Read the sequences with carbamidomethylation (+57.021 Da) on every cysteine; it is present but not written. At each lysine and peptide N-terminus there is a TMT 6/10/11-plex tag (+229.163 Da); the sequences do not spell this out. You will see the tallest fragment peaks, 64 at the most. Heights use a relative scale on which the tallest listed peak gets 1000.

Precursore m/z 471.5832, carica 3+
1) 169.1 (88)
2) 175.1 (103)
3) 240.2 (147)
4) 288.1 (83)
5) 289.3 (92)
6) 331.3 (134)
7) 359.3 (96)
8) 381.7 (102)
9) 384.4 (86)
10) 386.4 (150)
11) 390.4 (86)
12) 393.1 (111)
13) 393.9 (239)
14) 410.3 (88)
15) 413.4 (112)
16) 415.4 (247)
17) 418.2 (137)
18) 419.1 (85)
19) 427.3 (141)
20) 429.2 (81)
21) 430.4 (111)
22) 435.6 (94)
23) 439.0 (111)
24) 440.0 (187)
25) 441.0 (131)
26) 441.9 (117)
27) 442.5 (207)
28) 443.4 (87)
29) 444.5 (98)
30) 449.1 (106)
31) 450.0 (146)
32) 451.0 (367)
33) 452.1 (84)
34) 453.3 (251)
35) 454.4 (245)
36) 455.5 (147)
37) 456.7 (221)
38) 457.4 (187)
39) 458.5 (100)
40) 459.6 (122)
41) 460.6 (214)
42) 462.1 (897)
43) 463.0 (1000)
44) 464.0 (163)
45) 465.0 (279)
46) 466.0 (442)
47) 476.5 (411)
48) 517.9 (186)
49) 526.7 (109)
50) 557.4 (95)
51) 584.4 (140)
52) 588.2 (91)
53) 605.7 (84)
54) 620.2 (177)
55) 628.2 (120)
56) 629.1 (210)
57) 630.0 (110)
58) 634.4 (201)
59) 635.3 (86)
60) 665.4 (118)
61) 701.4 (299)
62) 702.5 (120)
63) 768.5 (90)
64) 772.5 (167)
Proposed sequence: RQHQGDTWR, probability 99%
Mods: only the fixed ones; Molecular formula: C57[13C]4H94N21[15N]O17; Measured neutral mass: 1411.728 Da; Order taken from the database: Q2-Q4, T7-W8
Marked peaks:
| m/z | ion |
|---|---|
| 462.1 | y3+ |
| 466.0 | p-H2O+++ |
| 476.5 | b6++ |
| 634.4 | y5+ |
| 620.2 | b8++ |
| 386.4 | b1+ |
| 175.1 | y1+ |
| 289.3 | y4++ |
| 390.4 | b4++ |
| 635.3 | y5+ iso1 |

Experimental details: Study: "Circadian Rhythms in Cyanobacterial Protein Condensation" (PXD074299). This one is from Synechococcus elongatus PCC 7942 = FACHB-805. The study asks how the circadian clock controls glycogen metabolism in the cyanobacterium Synechococcus elongatus PCC 7942, focusing on rhythmic condensation of glycogen synthase GlgA. Cells collected at dawn and dusk were separated into insoluble pellet and soluble supernatant fractions, and their proteomes were compared by TMT-labelled quantitative proteomics. The proteins had been digested by trypsin. Data were collected with CID fragmentation on Orbitrap Fusion Lumos. MS2 resolution: low (0.5 m/z tolerance).